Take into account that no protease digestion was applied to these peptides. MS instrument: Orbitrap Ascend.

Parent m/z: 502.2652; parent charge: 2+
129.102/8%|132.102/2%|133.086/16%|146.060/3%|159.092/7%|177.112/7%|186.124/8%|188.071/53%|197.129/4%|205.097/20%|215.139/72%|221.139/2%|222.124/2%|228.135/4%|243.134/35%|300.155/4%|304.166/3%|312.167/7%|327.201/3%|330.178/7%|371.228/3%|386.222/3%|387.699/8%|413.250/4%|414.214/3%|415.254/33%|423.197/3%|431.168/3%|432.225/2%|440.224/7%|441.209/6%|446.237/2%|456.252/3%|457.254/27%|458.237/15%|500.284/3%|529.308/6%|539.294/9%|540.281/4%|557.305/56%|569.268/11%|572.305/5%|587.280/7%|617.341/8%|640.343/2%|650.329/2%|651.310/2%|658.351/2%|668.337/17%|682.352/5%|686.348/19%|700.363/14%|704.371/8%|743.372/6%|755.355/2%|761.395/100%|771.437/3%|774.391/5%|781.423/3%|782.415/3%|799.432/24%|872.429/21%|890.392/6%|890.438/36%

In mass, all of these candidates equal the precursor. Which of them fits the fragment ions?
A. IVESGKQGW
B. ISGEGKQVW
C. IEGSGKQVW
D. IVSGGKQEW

Result: C, IEGSGKQVW. Matches (b and y ions) = 3 for A, 8 for B, 12 for C and 3 for D.

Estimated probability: 99%
Matched peaks: [(761.40, "y7"), (215.14, "a2"), (890.44, "y8"), (243.13, "b2"), (799.43, "b8"), (872.43, "y8-H2O"), (205.10, "y1"), (700.36, "b7"), (617.34, "y5"), (186.12, "internal GK"), (704.37, "y6"), (159.09, "immonium W"), (330.18, "internal GSGK"), (572.31, "b6"), (682.35, "b7-H2O"), (300.16, "b3"), (413.25, "internal GKQV"), (228.14, "internal QV"), (304.17, "y2"), (414.21, "y3-H2O"), (781.42, "b8-H2O"), (771.44, "a8"), (432.23, "y3")]